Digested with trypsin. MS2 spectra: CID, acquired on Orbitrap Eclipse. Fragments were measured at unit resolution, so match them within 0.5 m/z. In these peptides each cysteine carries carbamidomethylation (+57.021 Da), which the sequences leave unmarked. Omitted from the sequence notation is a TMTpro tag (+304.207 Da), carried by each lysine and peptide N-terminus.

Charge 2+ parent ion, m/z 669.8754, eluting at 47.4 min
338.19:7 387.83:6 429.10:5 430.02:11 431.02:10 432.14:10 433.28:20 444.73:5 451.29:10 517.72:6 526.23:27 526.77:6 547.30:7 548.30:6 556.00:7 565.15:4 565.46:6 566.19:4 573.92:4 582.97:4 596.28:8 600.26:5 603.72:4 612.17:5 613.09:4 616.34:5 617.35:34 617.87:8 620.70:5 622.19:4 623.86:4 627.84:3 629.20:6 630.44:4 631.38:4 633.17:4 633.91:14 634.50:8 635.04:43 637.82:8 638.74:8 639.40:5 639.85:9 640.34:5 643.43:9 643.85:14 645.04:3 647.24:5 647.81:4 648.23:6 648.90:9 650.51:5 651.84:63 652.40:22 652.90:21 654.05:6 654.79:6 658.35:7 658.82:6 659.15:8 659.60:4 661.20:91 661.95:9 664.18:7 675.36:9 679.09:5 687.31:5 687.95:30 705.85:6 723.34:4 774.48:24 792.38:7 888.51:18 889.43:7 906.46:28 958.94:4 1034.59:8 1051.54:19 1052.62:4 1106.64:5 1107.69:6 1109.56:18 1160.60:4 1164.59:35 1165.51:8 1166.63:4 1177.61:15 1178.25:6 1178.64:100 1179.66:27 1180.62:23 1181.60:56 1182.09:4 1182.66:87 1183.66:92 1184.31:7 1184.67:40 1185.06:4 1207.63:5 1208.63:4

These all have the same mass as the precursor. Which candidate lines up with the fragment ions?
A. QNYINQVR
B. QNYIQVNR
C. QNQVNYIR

Option C, QNQVNYIR. Compare the matched b and y ions: 6 for A, 7 for B and 12 for C.

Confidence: very strong, 99%
Assigned peaks: 433.28 b1 | 451.29 y3 | 547.30 b2 | 658.35 b3-NH3 | 661.20 parent-H2O^2+ | 675.36 b3 | 774.48 b4 | 792.38 y6 | 888.51 b5 | 906.46 y7 | 1034.59 b6-NH3 | 1051.54 b6 | 1052.62 b6 M+1 | 1164.59 b7 | 1165.51 b7 M+1